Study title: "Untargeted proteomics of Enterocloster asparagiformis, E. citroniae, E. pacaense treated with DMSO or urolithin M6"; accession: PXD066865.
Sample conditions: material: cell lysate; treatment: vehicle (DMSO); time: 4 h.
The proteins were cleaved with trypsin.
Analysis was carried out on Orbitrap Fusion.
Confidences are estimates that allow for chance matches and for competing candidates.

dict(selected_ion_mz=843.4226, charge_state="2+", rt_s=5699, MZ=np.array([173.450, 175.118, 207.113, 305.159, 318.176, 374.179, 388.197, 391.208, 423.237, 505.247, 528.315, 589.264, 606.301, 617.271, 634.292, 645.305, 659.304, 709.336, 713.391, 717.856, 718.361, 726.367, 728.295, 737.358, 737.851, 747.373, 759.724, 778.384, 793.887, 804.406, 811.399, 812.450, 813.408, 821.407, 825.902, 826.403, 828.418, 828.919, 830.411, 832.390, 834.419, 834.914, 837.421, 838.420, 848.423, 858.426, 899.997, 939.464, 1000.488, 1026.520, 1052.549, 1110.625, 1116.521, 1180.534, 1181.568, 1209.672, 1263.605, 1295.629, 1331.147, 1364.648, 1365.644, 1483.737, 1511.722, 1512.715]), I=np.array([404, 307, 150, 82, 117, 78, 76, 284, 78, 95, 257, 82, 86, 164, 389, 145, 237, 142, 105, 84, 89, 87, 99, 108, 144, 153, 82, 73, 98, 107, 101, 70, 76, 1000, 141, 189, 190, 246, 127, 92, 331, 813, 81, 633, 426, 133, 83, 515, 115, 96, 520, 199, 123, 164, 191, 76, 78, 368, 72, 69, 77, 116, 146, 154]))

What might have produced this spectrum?
#1 SFRNEITPGNFTFR - 99%

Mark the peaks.
y1 175.118, y3 423.237, y7 838.420, y8 939.464, y9 1052.549, y11 1295.629, y12(2+) 726.367, b3 391.208, b4 505.247, b5 634.292, b6 747.373, b7 848.423, b11 1263.605, b12 1364.648, b13 1511.722, y2-NH3 305.159, y12-NH3(2+) 717.856, b3-NH3 374.179, b5-NH3 617.271, b7-H2O 830.411, a2 207.113, a5 606.301, precursor-H2O(2+) 834.419, precursor-NH3(2+) 834.914, y12-NH3(2+) M+1 718.361, b12 M+1 1365.644, b13 M+1 1512.715

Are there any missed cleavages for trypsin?
1, located after R3.

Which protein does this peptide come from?
Glycine--tRNA ligase (glyQS, C0CX31, [Clostridium] asparagiforme), residues 204 to 217 (not unique: other genes encoding it, 2).